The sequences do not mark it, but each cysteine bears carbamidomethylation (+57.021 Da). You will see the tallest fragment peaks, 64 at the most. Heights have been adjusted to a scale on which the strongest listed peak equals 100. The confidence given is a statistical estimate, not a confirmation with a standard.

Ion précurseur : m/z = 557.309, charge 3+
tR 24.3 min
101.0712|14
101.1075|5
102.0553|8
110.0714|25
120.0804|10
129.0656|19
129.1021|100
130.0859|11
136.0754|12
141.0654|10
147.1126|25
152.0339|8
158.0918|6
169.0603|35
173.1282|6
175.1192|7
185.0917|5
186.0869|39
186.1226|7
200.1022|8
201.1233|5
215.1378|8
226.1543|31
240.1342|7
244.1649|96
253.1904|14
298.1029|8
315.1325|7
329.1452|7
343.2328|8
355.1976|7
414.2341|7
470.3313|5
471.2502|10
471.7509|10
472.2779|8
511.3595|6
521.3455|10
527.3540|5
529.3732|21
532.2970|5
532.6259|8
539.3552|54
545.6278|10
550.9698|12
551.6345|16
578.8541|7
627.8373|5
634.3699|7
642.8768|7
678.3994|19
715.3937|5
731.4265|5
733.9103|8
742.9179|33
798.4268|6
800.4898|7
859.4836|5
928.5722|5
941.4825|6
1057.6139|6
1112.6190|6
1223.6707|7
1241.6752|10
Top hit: GQEAQVEKSELKVPK (near certain, 99%)
Molecular formula: C72H124N20O25
Theoretical neutral mass: 1668.9046 Da
Source protein: Testis-expressed basic protein 1 (TSBP1, Q5SRN2)
Protein positions: 408-422
Taxon: Homo sapiens
Observed mass: 1668.905 Da
Stretches of unproven order: G1-Q2, S9-K12
Ion assignments: 147.1126 y1; 244.1649 y2; 343.2328 y3; 800.4898 y7; 928.5722 y8; 1057.6139 y9; 578.8541 y10 2+; 642.8768 y11 2+; 678.3994 y12 2+; 742.9179 y13 2+; 186.0869 b2; 315.1325 b3; 129.1021 y1-H2O; 130.0859 y1-NH3; 226.1543 y2-H2O; 634.3699 y11-NH3 2+; 733.9103 y13-H2O 2+; 798.4268 y14-NH3 2+; 169.0603 b2-NH3; 298.1029 b3-NH3; 158.0918 a2; 551.6345 parent-NH3 3+; 329.1452 int(QEA); 101.0712 Imm-Q; 101.1075 Imm-K; 102.0553 Imm-E

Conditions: Source organism: Homo sapiens. Enzyme used for proteolysis: trypsin. Frag. method: HCD.